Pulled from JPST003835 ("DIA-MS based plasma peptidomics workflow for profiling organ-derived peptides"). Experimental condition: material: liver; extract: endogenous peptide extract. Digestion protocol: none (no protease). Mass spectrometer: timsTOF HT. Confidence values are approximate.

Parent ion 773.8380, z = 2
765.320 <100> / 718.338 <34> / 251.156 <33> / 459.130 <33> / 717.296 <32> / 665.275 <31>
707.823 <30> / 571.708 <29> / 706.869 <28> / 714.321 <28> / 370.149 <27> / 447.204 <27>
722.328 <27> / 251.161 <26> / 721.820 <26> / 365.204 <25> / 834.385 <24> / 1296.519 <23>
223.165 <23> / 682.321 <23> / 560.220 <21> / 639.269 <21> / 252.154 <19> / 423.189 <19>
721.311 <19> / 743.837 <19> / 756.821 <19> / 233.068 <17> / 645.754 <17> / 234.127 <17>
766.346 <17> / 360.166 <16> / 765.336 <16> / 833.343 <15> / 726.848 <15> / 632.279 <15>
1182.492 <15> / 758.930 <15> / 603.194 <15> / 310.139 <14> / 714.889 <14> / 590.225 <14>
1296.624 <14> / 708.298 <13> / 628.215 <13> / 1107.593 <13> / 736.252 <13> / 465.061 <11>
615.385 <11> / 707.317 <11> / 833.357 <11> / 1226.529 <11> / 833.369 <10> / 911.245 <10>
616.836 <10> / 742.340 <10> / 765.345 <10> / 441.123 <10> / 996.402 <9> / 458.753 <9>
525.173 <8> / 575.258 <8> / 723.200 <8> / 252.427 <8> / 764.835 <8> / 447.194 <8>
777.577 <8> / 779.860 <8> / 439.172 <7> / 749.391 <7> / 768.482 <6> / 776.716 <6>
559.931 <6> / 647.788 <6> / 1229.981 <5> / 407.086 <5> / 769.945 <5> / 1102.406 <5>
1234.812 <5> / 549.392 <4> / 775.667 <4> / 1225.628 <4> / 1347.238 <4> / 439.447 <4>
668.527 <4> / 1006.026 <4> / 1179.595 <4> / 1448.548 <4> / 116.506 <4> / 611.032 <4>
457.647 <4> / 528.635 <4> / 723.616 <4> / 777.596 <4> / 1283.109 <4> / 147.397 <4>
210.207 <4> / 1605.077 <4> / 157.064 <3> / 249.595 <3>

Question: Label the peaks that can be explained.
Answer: 310.139 y3, 447.194 y4, 575.258 y5, 632.279 y6, 833.357 y8, 996.402 y9, 1182.492 y11, 1296.519 y12, 717.296 y13^2, 714.321 b6, 647.788 b12^2, 721.311 b13^2, 708.298 y13-H2O^2, 639.269 b12-NH3^2, 764.835 precursor-H2O^2, 765.320 precursor-NH3^2

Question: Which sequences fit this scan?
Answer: LHNGEYSNGQHGFS
Estimated probability: 99%